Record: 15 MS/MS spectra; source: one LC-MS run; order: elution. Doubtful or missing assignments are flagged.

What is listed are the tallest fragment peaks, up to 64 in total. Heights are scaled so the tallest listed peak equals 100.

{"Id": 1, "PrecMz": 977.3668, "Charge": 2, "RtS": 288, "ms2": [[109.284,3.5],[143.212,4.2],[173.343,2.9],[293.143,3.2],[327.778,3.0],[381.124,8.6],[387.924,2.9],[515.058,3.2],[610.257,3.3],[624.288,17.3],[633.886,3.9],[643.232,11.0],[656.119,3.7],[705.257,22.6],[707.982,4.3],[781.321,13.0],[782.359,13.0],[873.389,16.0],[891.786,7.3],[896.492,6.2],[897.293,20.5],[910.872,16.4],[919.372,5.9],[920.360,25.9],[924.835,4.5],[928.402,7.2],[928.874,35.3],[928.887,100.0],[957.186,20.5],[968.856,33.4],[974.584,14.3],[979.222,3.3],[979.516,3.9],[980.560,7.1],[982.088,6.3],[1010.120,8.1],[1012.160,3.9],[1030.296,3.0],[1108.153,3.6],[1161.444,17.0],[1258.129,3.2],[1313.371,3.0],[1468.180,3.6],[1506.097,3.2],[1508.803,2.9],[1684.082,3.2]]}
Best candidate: none found

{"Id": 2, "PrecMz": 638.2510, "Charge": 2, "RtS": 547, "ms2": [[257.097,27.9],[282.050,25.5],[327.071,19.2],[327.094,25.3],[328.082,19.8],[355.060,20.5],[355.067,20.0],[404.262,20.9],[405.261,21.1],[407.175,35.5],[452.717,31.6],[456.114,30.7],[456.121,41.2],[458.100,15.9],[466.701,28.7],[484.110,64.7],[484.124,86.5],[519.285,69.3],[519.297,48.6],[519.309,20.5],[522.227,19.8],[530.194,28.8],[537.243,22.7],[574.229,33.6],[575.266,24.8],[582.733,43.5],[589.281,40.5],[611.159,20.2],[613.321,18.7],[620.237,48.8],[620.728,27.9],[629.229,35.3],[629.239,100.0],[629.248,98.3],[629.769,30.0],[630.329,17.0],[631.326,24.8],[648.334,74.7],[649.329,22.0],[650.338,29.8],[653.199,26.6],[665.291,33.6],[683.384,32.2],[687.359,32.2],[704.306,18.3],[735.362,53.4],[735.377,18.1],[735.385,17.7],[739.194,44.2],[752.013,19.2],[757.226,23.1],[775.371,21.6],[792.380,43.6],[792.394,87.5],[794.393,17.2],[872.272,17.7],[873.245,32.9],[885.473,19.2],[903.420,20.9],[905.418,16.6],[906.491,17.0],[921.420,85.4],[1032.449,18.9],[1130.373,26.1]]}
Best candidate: unidentified

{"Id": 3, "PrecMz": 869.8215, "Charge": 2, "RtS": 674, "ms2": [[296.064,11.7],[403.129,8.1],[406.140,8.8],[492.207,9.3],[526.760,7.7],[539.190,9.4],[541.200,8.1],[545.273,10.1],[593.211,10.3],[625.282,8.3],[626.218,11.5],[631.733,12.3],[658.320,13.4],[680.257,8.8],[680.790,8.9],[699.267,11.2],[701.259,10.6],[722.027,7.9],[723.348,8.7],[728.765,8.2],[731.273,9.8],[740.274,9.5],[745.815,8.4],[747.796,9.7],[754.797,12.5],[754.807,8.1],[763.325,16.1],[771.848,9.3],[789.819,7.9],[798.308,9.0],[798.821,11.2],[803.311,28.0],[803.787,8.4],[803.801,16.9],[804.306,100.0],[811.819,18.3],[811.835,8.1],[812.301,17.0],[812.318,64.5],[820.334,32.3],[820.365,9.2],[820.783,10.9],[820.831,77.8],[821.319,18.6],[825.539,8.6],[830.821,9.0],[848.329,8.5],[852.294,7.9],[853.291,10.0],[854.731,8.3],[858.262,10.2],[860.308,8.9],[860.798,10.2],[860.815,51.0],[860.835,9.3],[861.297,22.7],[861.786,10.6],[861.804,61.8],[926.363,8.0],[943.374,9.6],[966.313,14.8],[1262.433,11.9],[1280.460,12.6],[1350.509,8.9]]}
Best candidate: unknown

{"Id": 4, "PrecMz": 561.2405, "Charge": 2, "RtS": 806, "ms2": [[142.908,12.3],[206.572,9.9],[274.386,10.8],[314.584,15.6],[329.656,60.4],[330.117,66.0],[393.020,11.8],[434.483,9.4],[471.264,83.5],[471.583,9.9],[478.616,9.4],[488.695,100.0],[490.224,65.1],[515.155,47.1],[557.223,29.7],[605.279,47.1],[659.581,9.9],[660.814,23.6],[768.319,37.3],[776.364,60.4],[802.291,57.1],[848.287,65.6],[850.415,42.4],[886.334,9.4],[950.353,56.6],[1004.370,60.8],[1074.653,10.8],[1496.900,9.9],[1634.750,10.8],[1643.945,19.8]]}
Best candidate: no peptide assigned

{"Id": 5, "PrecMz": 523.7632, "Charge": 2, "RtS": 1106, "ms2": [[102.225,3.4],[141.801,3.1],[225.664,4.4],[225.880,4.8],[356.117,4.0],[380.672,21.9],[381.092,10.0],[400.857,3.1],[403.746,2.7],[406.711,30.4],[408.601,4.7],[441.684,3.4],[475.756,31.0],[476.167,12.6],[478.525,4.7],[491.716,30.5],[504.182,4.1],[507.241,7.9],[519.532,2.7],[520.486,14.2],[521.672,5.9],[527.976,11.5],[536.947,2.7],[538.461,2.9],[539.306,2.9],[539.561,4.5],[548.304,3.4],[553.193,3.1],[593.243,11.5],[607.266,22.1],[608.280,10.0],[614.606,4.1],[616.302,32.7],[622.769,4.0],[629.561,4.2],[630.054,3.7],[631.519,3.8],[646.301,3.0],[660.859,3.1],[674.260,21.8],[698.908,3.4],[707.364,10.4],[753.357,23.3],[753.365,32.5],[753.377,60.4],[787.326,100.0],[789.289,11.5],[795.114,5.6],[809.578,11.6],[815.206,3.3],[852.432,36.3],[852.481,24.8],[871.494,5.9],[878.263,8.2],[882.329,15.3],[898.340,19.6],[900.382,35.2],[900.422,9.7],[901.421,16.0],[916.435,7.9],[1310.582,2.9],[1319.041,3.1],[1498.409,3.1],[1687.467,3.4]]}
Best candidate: GHVHY(+79.97)LIK
P(correct): 0.65
Alternatives: anything else, probability 0.35
Explained peaks: 593.243 internal-VHY(+79.97)L, 616.302 y4, 753.365 y5, 787.326 b6, 852.432 y6

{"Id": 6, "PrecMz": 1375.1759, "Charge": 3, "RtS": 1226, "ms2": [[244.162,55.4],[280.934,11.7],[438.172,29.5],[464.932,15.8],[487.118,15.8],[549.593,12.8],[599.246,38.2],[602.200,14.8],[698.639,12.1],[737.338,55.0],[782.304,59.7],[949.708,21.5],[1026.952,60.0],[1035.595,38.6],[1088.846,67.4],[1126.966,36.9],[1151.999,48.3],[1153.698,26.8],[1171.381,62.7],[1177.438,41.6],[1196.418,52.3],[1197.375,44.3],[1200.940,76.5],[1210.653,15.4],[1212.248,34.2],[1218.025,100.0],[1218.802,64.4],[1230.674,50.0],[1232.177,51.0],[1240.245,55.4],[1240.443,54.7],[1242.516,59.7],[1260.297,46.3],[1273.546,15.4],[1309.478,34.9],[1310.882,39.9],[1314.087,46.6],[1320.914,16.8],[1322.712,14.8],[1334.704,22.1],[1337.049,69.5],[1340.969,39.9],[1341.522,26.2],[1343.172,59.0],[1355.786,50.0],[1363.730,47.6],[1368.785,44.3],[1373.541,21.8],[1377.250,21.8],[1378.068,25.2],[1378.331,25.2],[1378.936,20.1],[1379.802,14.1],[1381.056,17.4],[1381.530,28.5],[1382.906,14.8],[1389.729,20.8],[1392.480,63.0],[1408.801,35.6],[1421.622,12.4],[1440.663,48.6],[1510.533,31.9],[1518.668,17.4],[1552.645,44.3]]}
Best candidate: no confident match

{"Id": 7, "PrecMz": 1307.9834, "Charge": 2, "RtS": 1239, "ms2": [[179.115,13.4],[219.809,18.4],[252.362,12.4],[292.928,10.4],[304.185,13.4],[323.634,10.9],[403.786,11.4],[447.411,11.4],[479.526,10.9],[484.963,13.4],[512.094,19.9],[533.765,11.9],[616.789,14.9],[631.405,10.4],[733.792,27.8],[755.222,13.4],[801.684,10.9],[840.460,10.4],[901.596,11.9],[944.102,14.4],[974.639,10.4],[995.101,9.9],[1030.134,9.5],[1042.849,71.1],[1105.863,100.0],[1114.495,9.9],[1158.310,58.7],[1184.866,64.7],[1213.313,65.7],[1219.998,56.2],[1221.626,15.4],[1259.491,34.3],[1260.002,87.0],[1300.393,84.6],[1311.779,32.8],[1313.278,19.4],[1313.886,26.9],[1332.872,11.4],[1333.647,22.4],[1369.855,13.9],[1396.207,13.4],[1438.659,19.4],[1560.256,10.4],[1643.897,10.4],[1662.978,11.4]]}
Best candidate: no reliable match

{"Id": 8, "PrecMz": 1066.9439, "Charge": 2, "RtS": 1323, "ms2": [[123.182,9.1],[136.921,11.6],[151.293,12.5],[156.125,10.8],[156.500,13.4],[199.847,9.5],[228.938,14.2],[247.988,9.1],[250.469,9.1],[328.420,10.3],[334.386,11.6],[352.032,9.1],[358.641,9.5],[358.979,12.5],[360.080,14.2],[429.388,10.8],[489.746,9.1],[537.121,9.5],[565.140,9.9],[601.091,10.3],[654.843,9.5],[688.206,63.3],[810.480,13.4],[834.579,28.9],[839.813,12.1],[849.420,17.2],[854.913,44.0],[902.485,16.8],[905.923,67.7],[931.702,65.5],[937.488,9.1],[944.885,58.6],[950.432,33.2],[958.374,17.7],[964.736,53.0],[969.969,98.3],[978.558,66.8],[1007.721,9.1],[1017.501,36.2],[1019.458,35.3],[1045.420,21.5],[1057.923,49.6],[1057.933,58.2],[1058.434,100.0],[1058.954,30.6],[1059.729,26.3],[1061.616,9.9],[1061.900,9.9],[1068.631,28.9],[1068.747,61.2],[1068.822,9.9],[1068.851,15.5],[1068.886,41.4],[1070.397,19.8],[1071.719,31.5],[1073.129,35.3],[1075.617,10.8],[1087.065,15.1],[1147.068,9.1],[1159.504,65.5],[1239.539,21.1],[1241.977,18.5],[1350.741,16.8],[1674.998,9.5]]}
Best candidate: no confident match

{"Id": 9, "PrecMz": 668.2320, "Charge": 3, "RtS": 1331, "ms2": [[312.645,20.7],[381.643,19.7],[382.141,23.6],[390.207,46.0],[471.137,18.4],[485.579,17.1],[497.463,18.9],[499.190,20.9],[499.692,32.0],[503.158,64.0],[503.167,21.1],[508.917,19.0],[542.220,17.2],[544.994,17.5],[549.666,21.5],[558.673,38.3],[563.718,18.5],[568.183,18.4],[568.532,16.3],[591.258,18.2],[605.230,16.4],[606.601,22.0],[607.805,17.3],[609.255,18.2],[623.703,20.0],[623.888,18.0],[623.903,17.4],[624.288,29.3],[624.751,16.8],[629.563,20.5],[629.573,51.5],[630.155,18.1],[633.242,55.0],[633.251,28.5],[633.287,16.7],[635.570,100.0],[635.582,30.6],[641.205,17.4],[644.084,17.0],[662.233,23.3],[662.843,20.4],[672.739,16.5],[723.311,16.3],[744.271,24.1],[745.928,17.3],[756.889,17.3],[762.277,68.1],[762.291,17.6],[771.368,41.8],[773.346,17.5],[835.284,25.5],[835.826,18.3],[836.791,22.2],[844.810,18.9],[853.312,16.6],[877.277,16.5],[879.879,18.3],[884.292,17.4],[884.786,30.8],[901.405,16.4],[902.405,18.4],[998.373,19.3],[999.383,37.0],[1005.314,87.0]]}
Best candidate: none found

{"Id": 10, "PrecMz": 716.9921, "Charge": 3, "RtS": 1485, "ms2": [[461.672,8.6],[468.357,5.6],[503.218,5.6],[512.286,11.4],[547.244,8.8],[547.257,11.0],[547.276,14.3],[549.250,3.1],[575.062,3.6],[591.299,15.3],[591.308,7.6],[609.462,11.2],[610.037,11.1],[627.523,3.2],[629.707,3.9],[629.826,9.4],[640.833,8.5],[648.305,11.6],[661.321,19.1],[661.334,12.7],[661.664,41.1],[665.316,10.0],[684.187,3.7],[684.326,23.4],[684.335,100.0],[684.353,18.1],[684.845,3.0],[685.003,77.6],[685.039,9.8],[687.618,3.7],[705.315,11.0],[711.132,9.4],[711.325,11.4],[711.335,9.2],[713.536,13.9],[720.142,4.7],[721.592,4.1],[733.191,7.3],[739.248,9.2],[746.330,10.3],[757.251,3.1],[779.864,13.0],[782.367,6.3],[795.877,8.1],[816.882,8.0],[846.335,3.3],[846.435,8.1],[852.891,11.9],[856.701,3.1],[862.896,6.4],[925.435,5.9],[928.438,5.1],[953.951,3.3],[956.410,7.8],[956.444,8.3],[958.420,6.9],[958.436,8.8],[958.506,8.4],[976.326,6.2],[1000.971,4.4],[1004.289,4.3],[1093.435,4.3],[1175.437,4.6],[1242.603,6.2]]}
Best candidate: unknown

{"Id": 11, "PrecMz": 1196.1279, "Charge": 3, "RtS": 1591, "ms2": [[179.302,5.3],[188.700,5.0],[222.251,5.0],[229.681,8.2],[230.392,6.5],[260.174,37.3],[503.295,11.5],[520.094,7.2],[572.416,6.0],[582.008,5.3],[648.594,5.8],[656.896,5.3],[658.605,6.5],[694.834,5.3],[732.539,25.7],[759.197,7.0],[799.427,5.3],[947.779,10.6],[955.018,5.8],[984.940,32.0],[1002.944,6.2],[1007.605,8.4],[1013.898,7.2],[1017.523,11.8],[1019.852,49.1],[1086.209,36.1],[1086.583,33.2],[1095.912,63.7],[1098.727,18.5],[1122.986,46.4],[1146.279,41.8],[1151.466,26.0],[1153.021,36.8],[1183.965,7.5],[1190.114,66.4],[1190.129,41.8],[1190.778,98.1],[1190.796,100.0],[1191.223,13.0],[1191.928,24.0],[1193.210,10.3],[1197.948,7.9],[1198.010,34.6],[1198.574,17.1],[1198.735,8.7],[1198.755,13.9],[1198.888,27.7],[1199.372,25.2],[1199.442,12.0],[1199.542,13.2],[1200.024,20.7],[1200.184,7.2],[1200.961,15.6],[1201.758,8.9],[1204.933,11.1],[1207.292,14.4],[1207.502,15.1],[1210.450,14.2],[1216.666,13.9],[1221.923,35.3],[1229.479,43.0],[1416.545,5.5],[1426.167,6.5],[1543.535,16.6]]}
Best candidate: unidentified

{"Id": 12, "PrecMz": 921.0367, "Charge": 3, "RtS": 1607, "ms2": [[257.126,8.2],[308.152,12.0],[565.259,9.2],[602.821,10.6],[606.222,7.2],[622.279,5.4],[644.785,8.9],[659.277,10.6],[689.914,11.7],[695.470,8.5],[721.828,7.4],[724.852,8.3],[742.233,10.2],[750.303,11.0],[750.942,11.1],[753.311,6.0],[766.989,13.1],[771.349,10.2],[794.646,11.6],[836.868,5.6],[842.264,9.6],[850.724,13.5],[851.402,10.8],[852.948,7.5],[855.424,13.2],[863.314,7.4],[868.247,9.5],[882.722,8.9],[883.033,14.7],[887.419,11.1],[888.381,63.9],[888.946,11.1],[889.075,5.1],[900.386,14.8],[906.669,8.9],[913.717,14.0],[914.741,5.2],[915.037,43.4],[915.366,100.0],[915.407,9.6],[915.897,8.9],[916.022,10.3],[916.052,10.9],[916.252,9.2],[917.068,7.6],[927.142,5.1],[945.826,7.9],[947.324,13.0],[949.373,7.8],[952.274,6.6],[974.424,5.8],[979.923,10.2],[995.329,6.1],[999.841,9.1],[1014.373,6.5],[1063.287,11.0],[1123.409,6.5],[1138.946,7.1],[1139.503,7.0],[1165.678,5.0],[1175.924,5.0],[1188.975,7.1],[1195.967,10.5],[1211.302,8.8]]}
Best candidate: no peptide assigned

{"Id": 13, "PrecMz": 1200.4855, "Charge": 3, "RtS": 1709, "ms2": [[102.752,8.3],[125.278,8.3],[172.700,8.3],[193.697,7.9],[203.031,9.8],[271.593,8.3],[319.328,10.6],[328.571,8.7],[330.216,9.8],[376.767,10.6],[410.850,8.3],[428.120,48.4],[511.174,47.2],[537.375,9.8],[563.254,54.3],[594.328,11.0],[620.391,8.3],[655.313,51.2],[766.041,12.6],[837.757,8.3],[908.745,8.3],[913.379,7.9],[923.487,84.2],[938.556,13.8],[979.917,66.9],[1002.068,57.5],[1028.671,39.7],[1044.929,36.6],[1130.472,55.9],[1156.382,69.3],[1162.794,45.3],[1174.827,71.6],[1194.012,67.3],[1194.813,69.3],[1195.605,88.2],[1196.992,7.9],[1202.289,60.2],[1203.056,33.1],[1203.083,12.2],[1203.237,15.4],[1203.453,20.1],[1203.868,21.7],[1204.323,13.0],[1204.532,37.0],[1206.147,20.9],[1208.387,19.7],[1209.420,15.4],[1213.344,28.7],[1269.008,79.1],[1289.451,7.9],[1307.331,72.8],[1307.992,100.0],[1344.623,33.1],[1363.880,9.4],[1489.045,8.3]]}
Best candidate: unidentified

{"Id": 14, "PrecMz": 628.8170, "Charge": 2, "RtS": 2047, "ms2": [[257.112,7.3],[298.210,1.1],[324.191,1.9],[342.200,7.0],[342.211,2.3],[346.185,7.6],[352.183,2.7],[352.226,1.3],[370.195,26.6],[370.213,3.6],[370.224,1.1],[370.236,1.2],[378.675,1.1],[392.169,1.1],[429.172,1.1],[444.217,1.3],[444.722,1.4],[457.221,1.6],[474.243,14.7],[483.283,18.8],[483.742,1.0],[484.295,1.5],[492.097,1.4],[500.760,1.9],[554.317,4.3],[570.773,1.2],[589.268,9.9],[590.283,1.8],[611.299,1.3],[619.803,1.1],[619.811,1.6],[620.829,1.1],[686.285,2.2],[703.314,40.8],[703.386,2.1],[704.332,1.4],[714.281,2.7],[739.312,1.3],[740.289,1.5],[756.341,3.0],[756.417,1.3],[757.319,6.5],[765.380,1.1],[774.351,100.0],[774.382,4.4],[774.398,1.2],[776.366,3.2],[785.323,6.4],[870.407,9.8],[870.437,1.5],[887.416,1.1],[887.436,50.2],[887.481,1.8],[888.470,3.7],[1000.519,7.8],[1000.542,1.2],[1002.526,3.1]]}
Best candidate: no reliable match

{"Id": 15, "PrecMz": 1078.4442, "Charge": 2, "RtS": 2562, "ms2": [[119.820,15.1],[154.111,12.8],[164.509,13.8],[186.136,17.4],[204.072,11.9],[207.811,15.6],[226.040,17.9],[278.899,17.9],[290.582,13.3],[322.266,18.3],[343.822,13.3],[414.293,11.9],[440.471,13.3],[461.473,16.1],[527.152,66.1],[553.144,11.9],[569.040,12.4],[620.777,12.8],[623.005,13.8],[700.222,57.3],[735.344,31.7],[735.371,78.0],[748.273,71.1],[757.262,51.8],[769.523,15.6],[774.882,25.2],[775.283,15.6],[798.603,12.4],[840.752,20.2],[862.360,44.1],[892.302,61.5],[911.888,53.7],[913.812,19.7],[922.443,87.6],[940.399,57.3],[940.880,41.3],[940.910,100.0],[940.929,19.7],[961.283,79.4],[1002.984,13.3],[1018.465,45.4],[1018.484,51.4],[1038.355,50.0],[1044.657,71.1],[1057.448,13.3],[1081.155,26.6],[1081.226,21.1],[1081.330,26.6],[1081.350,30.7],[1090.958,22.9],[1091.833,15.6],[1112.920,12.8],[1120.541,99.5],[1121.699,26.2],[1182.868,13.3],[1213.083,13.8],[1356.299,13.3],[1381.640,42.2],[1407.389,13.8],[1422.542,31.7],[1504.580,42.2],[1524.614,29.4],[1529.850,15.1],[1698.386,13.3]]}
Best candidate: not identified

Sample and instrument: Biological source: Homo sapiens. Conditions of this sample: strain: HEK293T; material: cell lysate; extract: TiO2 phosphopeptide enrichment. The digestion used trypsin.